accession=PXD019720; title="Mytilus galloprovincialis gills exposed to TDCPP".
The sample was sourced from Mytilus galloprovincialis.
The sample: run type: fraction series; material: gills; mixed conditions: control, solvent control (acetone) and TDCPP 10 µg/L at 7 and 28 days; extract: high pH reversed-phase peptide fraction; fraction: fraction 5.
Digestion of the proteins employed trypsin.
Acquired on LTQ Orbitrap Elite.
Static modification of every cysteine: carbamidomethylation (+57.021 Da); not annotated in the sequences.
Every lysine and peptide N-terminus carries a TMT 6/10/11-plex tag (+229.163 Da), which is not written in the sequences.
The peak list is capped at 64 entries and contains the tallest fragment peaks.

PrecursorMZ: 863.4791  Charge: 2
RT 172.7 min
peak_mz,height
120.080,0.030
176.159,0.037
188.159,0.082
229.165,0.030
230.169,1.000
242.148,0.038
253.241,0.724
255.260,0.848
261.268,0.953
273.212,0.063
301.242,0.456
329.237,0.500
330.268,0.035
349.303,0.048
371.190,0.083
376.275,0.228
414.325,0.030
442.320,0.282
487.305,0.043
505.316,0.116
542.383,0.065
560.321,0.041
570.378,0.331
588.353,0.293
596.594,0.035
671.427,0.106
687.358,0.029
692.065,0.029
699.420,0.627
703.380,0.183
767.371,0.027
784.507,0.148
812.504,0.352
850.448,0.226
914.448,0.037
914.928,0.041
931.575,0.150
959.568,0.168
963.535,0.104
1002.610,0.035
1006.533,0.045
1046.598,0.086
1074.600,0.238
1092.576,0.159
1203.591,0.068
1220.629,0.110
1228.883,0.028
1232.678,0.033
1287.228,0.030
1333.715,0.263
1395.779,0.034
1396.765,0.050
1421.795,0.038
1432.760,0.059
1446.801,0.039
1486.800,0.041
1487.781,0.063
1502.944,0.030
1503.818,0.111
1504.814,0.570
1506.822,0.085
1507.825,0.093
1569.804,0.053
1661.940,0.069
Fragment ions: {"376.275": "y1 +K", "505.316": "y2 +E", "767.371": "y4 +DM(ox)", "914.448": "y5 +F", "329.237": "b1 +V", "442.320": "b2 +L", "570.378": "b3 +Q", "699.420": "b4 +E", "812.504": "b5 +I", "959.568": "b6 +F", "1074.600": "b7 +D", "487.305": "y2-H2O", "588.353": "y3-CH4SO", "703.380": "y4-CH4SO", "850.448": "y5-CH4SO", "963.535": "y6-CH4SO", "1092.576": "y7-CH4SO", "1220.629": "y8-CH4SO", "1333.715": "y9-CH4SO", "301.242": "a1", "414.325": "a2", "542.383": "a3", "671.427": "a4", "784.507": "a5", "931.575": "a6", "1046.598": "a7", "371.190": "internal-LQE", "120.080": "imm F", "230.169": "tag ion"}
Proposed peptide: VLQEIFDM(ox)EK (prob. 0.99)
PTMs: oxidation on M8
Theoretical neutral mass: 1724.9425 Da
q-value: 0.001
Precursor neutral mass: 1724.944 Da